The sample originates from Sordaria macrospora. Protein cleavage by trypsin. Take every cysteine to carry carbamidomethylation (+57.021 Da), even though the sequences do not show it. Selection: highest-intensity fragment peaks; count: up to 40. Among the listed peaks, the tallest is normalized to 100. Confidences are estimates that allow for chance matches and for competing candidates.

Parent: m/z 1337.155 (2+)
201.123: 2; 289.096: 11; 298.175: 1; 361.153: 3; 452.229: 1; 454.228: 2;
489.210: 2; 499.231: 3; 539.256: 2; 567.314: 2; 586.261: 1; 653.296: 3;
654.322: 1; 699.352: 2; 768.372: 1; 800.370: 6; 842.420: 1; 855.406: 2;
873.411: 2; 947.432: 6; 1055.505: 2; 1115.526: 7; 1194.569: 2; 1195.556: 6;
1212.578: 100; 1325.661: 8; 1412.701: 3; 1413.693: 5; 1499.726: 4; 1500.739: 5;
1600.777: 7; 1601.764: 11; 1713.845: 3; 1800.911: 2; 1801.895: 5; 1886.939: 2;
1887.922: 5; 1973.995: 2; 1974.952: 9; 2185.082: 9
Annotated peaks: 452.23 [y4] | 539.26 [y5 +S] | 653.30 [y6 +N] | 800.37 [y7 +F] | 947.43 [y8 +F] | 1115.53 [y10 +PA] | 1212.58 [y11 +P] | 1325.66 [y12 +L] | 1412.70 [y13 +S] | 1499.73 [y14 +S] | 1600.78 [y15 +T] | 1713.85 [y16 +I] | 1800.91 [y17 +S] | 1887.92 [y18 +S] | 1974.95 [y19 +S] | 2185.08 [y21 +PI] | 201.12 [b2 +SI] | 361.15 [b3 +C] | 489.21 [b4 +Q] | 586.26 [b5 +P] | 699.35 [b6 +I] | 873.41 [b8 +SS] | 1194.57 [y11-H2O] | 1195.56 [y11-NH3] | 654.32 [y12-H2O²⁺] | 768.37 [b7-H2O] | 855.41 [b8-H2O] | 1055.51 [b10-H2O] | 289.10 [int(CQ)] | 298.18 [int(PIS)] | 499.23 [int(ICQP)] | 1413.69 [y13 13C] | 1500.74 [y14 13C]
Best hit: SICQPISSSITSSLPPAFFNSGYGR (near certain, 99%)
Formula: C118H181N31O38S | Cleavages seen: 19 of 24 | From protein: Uncharacterized protein (SMACR_06411, A0A8S8ZEP7) | Species: Sordaria macrospora | Neutral mass: 2672.295 Da